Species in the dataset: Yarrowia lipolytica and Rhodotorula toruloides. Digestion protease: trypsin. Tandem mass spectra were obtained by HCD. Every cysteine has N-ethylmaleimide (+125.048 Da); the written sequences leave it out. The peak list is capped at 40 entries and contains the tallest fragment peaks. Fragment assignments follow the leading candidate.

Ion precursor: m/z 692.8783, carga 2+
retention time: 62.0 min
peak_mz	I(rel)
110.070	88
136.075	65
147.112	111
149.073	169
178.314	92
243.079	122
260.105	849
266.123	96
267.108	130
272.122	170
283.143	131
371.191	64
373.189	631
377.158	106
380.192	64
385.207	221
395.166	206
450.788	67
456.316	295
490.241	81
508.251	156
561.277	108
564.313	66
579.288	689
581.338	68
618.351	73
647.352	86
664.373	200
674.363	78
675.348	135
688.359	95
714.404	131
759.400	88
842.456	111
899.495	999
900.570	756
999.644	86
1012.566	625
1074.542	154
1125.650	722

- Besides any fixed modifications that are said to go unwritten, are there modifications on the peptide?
  No, nothing to report.

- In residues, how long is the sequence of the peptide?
  Its length is 12 residues.

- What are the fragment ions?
  147.112 y1, 243.079 b2-NH3, 260.105 b2, 373.189 b3, 456.316 y4, 618.351 y11-H2O^2, 714.404 y6, 842.456 y7, 1012.566 y9, 1125.650 y10

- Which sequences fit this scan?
  MQLLGQEEPVIK
Assignment confidence: 0.99
Lower-ranked matches: n/a

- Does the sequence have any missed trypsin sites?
  Missed cleavages: none.

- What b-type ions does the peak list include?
  b2 and b3.

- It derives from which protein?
  SWR1-complex protein 4 (Rt10032_c01g0420, A0A511K7T1, Rhodotorula toruloides), residues 450 to 461 (shared; other genes: 2).